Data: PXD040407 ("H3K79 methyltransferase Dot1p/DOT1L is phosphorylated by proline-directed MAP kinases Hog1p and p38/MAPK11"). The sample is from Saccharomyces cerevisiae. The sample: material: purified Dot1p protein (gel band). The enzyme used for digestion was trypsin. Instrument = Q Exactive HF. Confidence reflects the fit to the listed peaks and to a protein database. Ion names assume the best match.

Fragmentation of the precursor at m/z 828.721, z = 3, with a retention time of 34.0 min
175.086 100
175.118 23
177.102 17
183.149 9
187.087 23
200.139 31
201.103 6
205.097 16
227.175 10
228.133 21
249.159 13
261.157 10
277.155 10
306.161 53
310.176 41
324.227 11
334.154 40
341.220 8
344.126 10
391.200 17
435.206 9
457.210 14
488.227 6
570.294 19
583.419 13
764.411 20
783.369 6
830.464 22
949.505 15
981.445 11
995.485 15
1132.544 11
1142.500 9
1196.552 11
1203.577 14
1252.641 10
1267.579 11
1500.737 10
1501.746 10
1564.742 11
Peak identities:
m/z 310.18: y2
m/z 1196.55: y8
m/z 1267.58: y9
m/z 1564.74: y12
m/z 334.15: b2
m/z 435.21: b3
m/z 995.49: y7-CH4SO
m/z 1132.54: y8-CH4SO
m/z 1203.58: y9-CH4SO
m/z 981.45: y16-NH3++
m/z 488.23: b4-H2O
m/z 306.16: a2
Suggested sequence: FWTAQGDNPTVAHYM(ox)YYIYK
Estimated probability: 90%
Molecular formula: C118H158N26O32S
Intensity explained: 33%
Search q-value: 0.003
Protein: Inactive deaminase YJL070C (YJL070C, P40361)
Protein positions: 599-618
Taxon: Saccharomyces cerevisiae